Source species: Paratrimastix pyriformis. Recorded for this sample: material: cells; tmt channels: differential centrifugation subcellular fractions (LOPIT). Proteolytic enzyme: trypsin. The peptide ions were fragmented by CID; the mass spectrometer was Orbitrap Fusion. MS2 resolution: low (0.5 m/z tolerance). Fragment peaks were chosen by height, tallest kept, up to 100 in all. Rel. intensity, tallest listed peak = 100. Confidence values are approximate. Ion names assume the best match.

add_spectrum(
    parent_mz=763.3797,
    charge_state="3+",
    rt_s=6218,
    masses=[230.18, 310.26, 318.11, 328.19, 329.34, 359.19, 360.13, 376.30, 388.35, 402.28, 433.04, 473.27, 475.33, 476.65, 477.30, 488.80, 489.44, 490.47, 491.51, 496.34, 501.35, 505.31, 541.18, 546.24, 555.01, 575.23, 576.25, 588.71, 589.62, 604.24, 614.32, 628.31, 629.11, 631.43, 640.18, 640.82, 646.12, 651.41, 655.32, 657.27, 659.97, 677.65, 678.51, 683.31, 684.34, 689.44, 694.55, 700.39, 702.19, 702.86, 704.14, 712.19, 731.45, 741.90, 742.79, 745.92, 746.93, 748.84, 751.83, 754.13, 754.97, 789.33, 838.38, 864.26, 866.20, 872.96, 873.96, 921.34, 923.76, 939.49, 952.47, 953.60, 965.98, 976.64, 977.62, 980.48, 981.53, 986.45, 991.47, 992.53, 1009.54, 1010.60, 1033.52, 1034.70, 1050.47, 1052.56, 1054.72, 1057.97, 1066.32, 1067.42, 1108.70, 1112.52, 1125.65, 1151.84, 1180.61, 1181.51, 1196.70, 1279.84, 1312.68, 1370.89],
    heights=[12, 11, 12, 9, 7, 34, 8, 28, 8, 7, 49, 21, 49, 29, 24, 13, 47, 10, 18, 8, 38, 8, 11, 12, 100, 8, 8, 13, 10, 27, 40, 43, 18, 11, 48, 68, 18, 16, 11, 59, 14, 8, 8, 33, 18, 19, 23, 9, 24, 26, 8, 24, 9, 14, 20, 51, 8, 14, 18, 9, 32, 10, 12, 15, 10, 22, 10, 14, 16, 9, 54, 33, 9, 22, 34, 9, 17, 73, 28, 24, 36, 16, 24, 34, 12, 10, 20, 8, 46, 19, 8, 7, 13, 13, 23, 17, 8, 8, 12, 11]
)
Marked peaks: y3+ (359.19); y6+ (683.31); y9+ (952.47); y10++ (541.18); y12++ (640.82); y15++ (789.33); y17++ (872.96); y19++ (986.45); y20++ (1050.47); b2+ (318.11); b6+ (712.19); b9+ (1009.54); b9++ (505.31); b11++ (604.24); b20++ (1057.97); y8-NH3+ (838.38); b12-H2O++ (659.97); y3+ iso1 (360.13); y6+ iso1 (684.34); y9+ iso1 (953.60); b9+ iso1 (1010.60)
Best candidate: (+42.01)-M(+15.99)QPEPAPTVPTEPTAPQVPSR (almost certain)
Modifications: acetylation on the N-terminus and oxidation on M1
Molecular formula: C99H158N26O34S
Monoisotopic mass: 2287.1154 Da
Intensity explained: 25%
Cleavages seen: 10 of 20
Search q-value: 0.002
Protein: Polypyrimidine tract-binding protein 3 (PAPYR_3350, A0ABQ8USK8)
Protein positions: 1-21
Observed mass: 2287.117 Da
Stretches of unproven order: P3-E4, P5-A6, P7-V9, P10-T11, P13-A15, P16-V18, P19-S20